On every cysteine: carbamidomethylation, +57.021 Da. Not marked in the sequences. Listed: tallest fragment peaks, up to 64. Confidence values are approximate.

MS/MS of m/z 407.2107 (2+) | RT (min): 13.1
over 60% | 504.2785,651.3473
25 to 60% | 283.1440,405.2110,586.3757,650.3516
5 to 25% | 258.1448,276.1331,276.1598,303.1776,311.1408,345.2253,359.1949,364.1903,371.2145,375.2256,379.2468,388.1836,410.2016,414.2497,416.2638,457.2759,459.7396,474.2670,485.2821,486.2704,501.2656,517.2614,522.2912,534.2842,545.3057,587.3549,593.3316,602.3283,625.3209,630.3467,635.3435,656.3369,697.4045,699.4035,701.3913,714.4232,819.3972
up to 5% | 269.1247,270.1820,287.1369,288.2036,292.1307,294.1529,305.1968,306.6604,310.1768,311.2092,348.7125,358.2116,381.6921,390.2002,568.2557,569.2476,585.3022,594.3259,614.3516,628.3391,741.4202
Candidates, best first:
1. YGAFVEK, 99%
Modified residues: none; Theoretical neutral mass: 812.4069 Da; Cleavages seen: 5 of 6; Precursor neutral mass: 812.407 Da
Matched peaks: 258.1448 y2-H2O | 276.1331 internal GAF | 276.1598 y2 | 292.1307 b3 | 375.2256 y3 | 504.2785 y4-H2O | 522.2912 y4 | 593.3316 y5 | 650.3516 y6

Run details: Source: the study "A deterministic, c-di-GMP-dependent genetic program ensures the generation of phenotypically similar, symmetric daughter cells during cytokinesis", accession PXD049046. The sample was prepared from Myxococcus xanthus. Recorded for this sample: material: cells; treatment: biotin 100 µM and cephalexin 35 µg/ml; time: 4 h; medium: 1% CTT liquid medium; extract: streptavidin enrichment of biotinylated proteins, on-bead tryptic digest. Enzyme used for proteolysis: trypsin. Fragment spectra were generated by HCD and measured on Orbitrap Exploris 480.